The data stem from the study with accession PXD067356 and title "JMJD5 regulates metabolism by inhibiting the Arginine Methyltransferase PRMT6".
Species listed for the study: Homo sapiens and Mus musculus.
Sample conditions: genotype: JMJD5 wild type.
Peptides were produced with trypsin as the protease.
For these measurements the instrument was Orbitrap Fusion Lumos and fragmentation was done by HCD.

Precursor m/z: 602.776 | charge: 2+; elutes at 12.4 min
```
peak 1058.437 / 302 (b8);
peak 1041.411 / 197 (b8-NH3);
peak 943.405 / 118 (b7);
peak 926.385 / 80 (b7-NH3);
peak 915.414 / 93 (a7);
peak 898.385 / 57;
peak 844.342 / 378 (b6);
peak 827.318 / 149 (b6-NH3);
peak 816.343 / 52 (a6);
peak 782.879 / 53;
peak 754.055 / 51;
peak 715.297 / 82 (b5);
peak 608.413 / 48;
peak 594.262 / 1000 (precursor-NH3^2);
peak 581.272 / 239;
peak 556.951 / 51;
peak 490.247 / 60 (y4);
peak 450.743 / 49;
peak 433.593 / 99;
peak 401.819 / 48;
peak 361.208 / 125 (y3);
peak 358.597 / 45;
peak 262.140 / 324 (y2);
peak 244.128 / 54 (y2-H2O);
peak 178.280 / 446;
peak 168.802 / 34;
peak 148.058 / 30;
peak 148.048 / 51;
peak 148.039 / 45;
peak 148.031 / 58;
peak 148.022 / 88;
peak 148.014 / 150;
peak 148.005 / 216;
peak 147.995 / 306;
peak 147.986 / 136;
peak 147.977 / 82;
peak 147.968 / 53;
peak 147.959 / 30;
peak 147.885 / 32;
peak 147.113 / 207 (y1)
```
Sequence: (carb)-RQEEEEVDK (0.80)
Observed mass: 1203.537 Da